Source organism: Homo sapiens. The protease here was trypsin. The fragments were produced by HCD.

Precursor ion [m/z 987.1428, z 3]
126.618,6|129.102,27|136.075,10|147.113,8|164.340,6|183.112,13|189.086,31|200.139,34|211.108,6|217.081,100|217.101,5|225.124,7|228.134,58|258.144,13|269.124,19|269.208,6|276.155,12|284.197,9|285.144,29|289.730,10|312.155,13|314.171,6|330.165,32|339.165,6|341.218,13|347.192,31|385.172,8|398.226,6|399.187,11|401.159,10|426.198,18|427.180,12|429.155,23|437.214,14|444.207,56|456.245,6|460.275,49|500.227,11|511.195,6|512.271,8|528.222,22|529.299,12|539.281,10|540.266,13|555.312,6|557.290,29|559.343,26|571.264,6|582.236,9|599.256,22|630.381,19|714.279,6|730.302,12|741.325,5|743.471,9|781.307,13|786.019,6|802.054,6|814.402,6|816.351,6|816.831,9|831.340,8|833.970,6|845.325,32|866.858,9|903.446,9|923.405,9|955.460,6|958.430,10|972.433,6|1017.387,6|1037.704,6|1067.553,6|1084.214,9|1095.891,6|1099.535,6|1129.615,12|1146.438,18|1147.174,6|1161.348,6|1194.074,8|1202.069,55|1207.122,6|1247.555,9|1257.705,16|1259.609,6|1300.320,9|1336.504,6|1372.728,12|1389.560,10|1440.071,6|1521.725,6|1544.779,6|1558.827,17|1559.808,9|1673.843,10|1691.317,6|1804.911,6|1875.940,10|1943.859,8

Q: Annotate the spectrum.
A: 147.113 y1, 276.155 y2, 347.192 y3, 460.275 y4, 559.343 y5, 630.381 y6, 743.471 y7, 1129.615 y11, 1257.705 y12, 1372.728 y13, 1558.827 y14, 1673.843 y15, 1875.940 y17, 1202.069 y22^2, 217.081 b2, 330.165 b3, 444.207 b4, 557.290 b5, 129.102 y1-18, 258.144 y2-18, 312.155 b3-18, 426.198 b4-18, 427.180 b4-17, 539.281 b5-18, 540.266 b5-17, 189.086 a2, 529.299 a5, 200.139 int. IN-28, 228.134 int. IN, 269.124 int. PGN, 284.197 int. VLA, 314.171 int. IAE, 341.218 int. INL, 429.155 int. PGNC(+57.02), 528.222 int. PGNC(+57.02)V, 599.256 int. PGNC(+57.02)VA

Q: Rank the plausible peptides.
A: SEINLPGNC(+57.02)VAMDWDKDGDVLAVIAEK [99%]

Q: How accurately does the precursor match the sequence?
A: Theoretical m/z 987.1440; mass error -1.3 ppm.

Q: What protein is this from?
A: WD repeat-containing protein 19 (WDR19, Q8NEZ3), residues 49 to 75.

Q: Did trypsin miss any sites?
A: Cleavage did not occur after K16; the total is 1.

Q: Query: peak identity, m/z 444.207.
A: m/z 444.207 is labelled b4, which refers to the first 4 residues (SEIN), charge 1+.